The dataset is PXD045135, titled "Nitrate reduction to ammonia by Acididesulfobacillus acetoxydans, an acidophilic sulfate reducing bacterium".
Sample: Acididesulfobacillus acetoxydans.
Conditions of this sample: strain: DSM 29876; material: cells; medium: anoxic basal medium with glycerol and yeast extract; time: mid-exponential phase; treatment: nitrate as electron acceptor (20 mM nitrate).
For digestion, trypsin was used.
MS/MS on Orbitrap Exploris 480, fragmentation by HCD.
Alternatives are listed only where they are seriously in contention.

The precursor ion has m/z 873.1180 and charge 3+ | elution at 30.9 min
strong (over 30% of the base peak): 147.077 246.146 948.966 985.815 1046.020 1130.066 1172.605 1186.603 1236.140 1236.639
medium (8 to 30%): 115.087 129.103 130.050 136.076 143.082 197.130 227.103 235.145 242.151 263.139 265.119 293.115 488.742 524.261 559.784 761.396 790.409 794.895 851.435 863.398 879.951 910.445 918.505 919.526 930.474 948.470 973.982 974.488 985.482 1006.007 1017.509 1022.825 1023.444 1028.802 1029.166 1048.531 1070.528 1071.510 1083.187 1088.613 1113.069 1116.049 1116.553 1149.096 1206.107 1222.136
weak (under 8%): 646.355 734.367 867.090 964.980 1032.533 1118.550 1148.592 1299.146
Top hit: TREFAEELAAAGADRLGTSSGPALVQ - secure
PTMs: none
Theoretical neutral mass: 2616.3144 Da
Precursor mass error: +6.8 ppm
Matched intensity: 47%
Bonds covered: 14 of 25
From protein: Deoxyribose-phosphate aldolase (deoC, A0A8S0Y0U5)
Position in protein: 189-214
Species: Acididesulfobacillus acetoxydans
Measured neutral mass: 2616.332 Da
Annotation: y1-NH3 = 130.050 | y1 = 147.077 | y2 = 246.146 | b8 2+ = 488.742 | b9 2+ = 524.261 | b10 2+ = 559.784 | b15 2+ = 794.895 | b16 2+ = 851.435 | b7 = 863.398 | b17 2+ = 879.951 | b18 2+ = 930.474 | b19-H2O 2+ = 964.980 | b19 2+ = 973.982 | b19 2+ M+1 = 974.488 | b20 2+ = 1017.509 | b21 2+ = 1046.020 | b10 = 1118.550 | b23 2+ = 1130.066 | b24 2+ = 1186.603 | b25 2+ = 1236.140 | b25 2+ M+1 = 1236.639
Probable co-eluting peptide: AAVYEPEMWDAKSLPYDTAEMGLKGSPTSVSR/4 at m/z 872.42, with b2 = 143.082 | b3 = 242.151 | y6 = 646.355 | y8 = 790.409 | y9 = 918.505 | y11 = 1088.613